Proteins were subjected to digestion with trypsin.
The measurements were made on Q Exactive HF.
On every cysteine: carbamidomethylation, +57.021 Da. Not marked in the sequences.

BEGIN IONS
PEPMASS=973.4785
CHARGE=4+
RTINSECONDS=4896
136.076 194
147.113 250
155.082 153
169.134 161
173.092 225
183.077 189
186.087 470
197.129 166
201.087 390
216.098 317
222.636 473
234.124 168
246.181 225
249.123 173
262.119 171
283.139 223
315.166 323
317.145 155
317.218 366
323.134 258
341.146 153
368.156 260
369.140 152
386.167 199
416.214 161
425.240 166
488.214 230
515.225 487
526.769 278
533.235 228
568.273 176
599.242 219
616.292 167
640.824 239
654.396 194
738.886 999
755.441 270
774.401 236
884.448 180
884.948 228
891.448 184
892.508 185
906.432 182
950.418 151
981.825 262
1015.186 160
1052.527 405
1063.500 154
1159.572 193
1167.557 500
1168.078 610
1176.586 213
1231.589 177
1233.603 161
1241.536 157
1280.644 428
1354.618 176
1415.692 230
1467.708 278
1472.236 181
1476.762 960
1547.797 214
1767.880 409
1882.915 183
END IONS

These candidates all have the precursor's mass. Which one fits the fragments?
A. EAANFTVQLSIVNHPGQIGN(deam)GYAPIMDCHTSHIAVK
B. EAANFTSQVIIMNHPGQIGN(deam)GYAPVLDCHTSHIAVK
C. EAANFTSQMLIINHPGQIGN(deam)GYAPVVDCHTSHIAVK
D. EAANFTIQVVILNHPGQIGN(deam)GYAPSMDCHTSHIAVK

Option B.

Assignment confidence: 90%
Fragment matches: immonium Y at 136.076, y1 at 147.113, internal PG at 155.082, internal PV-28 at 169.134, a2 at 173.092, b2-18 at 183.077, internal AN at 186.087, internal PV at 197.129, b2 at 201.087, internal SQ at 216.098, internal NF-28 at 234.124, y2 at 246.181, internal FT at 249.123, internal NF at 262.119, internal PGQ at 283.139, internal SQV at 315.166, internal TSQ at 317.145, y3 at 317.218, b4-18 at 368.156, b4-17 at 369.140, b4 at 386.167, internal TSQV at 416.214, internal PVLD at 425.240, internal VLDC at 488.214, b5-18 at 515.225, y9(2+) at 526.769, b5 at 533.235, internal PGQIGN(deam) at 568.273, y11(2+) at 640.824, y6 at 654.396, y13(2+) at 738.886, y7 at 755.441, y14(2+) at 774.401, y16(2+) at 884.448, y16(2+) isotope at 884.948, y8 at 892.508, y25(3+) at 906.432, y27(3+) at 981.825, y9 at 1052.527, y22-17(2+) at 1159.572, y10 at 1167.557, y22(2+) at 1168.078, y11 at 1280.644, y26(2+) at 1415.692, y27(2+) at 1472.236, y13 at 1476.762, y14 at 1547.797, y16 at 1767.880, y17 at 1882.915